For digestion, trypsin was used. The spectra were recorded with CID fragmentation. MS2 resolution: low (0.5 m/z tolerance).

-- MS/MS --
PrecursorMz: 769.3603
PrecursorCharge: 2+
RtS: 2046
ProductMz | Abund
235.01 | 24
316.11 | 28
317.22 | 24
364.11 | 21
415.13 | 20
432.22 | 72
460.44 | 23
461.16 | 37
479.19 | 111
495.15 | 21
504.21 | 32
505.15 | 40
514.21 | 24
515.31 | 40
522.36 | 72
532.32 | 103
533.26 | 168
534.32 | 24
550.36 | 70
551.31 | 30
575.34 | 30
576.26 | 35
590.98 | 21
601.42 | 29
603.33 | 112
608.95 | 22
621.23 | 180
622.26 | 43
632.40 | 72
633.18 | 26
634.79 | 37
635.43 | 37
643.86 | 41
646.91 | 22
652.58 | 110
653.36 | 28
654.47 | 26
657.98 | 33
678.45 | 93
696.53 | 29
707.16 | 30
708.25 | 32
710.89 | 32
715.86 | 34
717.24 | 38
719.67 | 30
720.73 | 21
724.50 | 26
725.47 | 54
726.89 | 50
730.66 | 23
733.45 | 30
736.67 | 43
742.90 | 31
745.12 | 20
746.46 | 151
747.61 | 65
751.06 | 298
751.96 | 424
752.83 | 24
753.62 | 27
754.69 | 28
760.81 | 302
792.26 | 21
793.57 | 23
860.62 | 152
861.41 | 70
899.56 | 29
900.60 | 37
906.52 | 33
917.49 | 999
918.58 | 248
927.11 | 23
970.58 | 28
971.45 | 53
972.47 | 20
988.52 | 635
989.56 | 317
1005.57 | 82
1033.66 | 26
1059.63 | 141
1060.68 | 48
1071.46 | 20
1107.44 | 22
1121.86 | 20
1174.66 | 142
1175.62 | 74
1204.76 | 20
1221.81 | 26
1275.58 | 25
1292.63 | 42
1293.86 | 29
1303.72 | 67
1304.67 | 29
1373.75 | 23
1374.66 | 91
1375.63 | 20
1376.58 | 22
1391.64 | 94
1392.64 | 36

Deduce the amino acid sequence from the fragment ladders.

Given a precursor m/z of 769.3603 and a charge of 2+, the neutral mass equals 1536.706 Da.

y series | from C-terminus | start H2O + H+ (19.018):
y ion 317.22: +298.20 = an open gap
y ion 432.22: +115.00 = D
y ion 533.26: +101.04 = T
y ion 632.40: +99.14 = V
y ion 746.46: +114.06 = N
y ion 860.62: +114.16 = N
y ion 917.49: +56.87 = G
y ion 988.52: +71.03 = A
y ion 1059.63: +71.11 = A
y ion 1174.66: +115.03 = D
y ion 1303.72: +129.06 = E
y ion 1374.66: +70.94 = A
Last y -> MH+ (whole peptide): 163.05 = Y

b series from the N-terminal end, starting value H+ (1.007):
b ion 364.11: +363.10 = an open gap
b ion 479.19: +115.08 = D
b ion 550.36: +71.17 = A
b ion 621.23: +70.87 = A
b ion 678.45: +57.22 = G
b ion 792.26: +113.81 = N
b ion 906.52: +114.26 = N
b ion 1005.57: +99.05 = V
b ion 1292.63: +287.06 = a gap (could be M + R, or T + W, in either order)
b ion 1391.64: +99.01 = V
Interval from the last b ion to the full peptide (MH+ less H2O): 128.06 = K/Q

Across the two ladders, b 1292.63 to the complement of y 317.22: 71.13 = A

YAEDAAGNNVTDAVK is the matched peptide, and its calculated mass is 1536.706 Da. The ladders do not distinguish K from Q.

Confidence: 99%
Matched peaks:
317.22,y3
432.22,y4
533.26,y5
632.40,y6
746.46,y7
860.62,y8
917.49,y9
988.52,y10
1059.63,y11
1174.66,y12
1303.72,y13
652.58,y13^2+
1374.66,y14
364.11,b3
479.19,b4
550.36,b5
621.23,b6
678.45,b7
792.26,b8
906.52,b9
1005.57,b10
1292.63,b13
1391.64,b14
515.31,y5-H2O
899.56,y9-H2O
970.58,y10-H2O
461.16,b4-H2O
532.32,b5-H2O
603.33,b6-H2O
1275.58,b13-NH3
760.81,precursor-H2O^2+
534.32,y5 M+1
551.31,b5 M+1
622.26,b6 M+1
747.61,y7 M+1
918.58,y9 M+1
989.56,y10 M+1
1060.68,y11 M+1
1175.62,y12 M+1
1304.67,y13 M+1
1375.63,y14 M+1
1392.64,b14 M+1